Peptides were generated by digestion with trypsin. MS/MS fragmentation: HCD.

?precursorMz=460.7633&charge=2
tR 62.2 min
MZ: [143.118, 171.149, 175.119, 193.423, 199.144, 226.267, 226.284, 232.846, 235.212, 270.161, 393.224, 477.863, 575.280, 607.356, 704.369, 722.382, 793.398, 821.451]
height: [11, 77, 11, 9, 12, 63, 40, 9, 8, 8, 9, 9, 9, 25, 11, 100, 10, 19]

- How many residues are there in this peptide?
  8 residues in total.

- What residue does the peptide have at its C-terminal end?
  Arginine (R)

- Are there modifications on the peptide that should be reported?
  No, there is none to report.

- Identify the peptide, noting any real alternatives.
  VVDTLFAR
Est. probability: 0.99

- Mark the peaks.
  y6	722.382
a2	171.149
y5	607.356
y7	821.451
b2	199.144
y6-H2O	704.369
y1	175.119
y3	393.224

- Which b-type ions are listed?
  b2.

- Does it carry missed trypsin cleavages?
  Missed cleavages: none.

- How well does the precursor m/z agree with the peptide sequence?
  With a calculated m/z of 460.7636, the error comes to -0.7 ppm.

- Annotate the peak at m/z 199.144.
  That's b2 at m/z 199.144, in other words the first 2 residues (VV), charge 1+.